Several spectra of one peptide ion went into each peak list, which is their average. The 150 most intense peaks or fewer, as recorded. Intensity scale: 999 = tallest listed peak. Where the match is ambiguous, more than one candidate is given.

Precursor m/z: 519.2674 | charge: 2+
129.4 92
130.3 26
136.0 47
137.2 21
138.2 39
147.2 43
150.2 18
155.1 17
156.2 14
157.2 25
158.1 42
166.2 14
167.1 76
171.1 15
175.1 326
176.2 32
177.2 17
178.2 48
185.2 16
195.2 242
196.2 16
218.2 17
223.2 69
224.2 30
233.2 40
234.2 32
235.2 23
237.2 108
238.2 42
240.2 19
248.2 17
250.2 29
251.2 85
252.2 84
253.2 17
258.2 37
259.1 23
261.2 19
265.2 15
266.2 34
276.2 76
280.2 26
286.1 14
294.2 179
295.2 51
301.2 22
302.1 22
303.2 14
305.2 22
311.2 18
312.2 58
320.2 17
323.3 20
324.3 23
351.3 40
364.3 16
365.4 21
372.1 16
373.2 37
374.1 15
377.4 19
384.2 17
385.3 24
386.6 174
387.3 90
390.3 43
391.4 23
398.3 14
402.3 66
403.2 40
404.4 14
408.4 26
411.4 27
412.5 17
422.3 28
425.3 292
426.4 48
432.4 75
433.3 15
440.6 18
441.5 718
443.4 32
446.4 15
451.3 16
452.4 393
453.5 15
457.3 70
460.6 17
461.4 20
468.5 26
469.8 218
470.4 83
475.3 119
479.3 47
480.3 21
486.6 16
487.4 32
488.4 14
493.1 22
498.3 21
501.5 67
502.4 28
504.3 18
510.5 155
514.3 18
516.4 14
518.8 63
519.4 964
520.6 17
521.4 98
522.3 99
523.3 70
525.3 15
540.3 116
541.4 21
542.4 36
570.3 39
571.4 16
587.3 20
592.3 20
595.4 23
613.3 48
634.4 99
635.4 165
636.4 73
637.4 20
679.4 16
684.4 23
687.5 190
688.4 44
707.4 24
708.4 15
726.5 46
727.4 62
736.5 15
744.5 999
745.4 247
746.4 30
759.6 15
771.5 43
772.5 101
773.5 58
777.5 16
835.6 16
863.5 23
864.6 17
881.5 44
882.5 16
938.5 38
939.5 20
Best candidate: VGHGFDLHR - secure
Modifications: none
Monoisotopic mass: 1036.5203 Da
Peaks accounted for:
744.5 y6
441.5 y7++
175.1 y1
425.3 y3
745.4 y6 isotope
469.8 y8++
687.5 y5
294.2 b3
510.5 p-H2O++
540.3 y4
522.3 y4-H2O
276.2 b3-H2O
727.4 y6-NH3
312.2 y2
613.3 b6
426.4 y3 isotope
881.5 y7
688.4 y5 isotope
351.3 b4
938.5 y8
266.2 a3
408.4 y3-NH3
595.4 b6-H2O
541.4 y4 isotope
498.3 b5
939.5 y8 isotope
882.5 y7 isotope

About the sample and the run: The biological material was derived from Zea mays. Fragmentation was done with HCD. Fragment masses are of low resolution, good to about 0.5 m/z.